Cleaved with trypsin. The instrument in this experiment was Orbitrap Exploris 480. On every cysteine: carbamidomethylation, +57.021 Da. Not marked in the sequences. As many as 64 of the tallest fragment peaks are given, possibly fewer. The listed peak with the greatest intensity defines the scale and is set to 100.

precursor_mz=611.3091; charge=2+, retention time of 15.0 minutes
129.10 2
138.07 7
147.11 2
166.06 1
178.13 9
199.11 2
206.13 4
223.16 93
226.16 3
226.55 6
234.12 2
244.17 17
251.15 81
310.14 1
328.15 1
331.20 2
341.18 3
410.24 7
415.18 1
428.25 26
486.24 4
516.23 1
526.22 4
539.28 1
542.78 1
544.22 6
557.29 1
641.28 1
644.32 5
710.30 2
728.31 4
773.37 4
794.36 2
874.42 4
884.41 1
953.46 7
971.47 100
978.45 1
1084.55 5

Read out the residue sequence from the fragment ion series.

Neutral precursor mass: 1220.604 Da, from m/z 611.3091 at charge 2+.

The y-ion series, read from the C-terminus, with a start of 19.018 (water plus a proton):
y1 147.11: +128.09 = K
y2 244.17: +97.06 = P
y3 331.20: +87.03 = S
y4 428.25: +97.05 = P
y5 557.29: +129.04 = E
y6 644.32: +87.03 = S
y7 773.37: +129.05 = E
y8 874.42: +101.05 = T
y9 971.47: +97.05 = P
y10 1084.55: +113.08 = L/I
Step from the last y ion to MH+: 137.06 = H

b series, N-terminal end first, starting from the mass of a proton (1.007):
b2 251.15: +250.14 = maybe H + L/I; order not shown
b 794.36: +543.21 = an unassigned stretch
b 978.45: +184.09 = maybe P + S; order not shown
Final b -> MH+ less water: 225.15 = maybe K + P; order not shown

The match is the peptide HLPTESEPSPK. Its calculated mass is 1220.604 Da. Telling L from I takes more than these masses.

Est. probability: 0.99
Ions assigned: y9 at 971.47, a2 at 223.16, b2 at 251.15, y4 at 428.25, y2 at 244.17, y9-H2O at 953.46, y4-H2O at 410.24, int(PTESE) at 544.22, y6 at 644.32, y10 at 1084.55, y9^2+ at 486.24, y8 at 874.42, y7 at 773.37, y2-H2O at 226.16, b7 at 794.36, y1-H2O at 129.10, y3 at 331.20, int(PT) at 199.11, y1 at 147.11, b9 at 978.45, y5-H2O at 539.28, int(PTE-H2O) at 310.14, int(PTE) at 328.15, int(PTESEP) at 641.28, y5 at 557.29, int(PTES) at 415.18, y10^2+ at 542.78